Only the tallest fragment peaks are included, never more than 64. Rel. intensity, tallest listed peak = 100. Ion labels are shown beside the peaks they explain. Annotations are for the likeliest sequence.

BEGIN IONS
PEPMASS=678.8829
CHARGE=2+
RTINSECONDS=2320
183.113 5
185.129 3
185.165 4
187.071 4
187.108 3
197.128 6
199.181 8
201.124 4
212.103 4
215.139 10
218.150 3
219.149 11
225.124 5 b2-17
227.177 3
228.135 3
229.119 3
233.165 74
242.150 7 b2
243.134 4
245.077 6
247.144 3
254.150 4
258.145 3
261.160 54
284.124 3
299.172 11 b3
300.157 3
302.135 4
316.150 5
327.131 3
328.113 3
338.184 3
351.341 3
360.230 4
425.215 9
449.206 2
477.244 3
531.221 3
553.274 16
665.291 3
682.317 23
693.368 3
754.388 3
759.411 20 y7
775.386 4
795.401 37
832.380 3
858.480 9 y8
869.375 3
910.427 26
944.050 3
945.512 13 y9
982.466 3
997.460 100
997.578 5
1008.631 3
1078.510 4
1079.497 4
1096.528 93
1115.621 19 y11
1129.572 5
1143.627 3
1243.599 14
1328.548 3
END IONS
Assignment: LQGLSVGSNVLNR (fairly high)
PTMs: none | Elemental formula: C57H101N19O19 | Matched intensity: 12% | Cleavages seen: 5 of 12 | Neutral mass: 1355.751 Da | Order not shown by the fragments: L1-Q2, G7-R13
Likely interfering peptide: IFVSDIEQSYR, 2+, precursor 678.84. Ions: b2 261.160, y2 338.184, b3 360.230, y3 425.215, y4 553.274, y5 682.317, y6 795.401, y7 910.427, y8 997.460, y9 1096.528, y10 1243.599

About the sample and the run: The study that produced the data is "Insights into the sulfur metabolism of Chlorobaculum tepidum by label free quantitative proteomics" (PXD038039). The material is from Chlorobaculum tepidum TLS. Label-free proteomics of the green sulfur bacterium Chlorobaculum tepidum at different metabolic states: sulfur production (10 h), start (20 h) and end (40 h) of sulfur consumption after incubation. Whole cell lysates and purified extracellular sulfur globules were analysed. Conditions of this sample: material: extracellular sulfur globules; time: 40 hours post incubation. The protease here was trypsin. Fragmentation was done with HCD.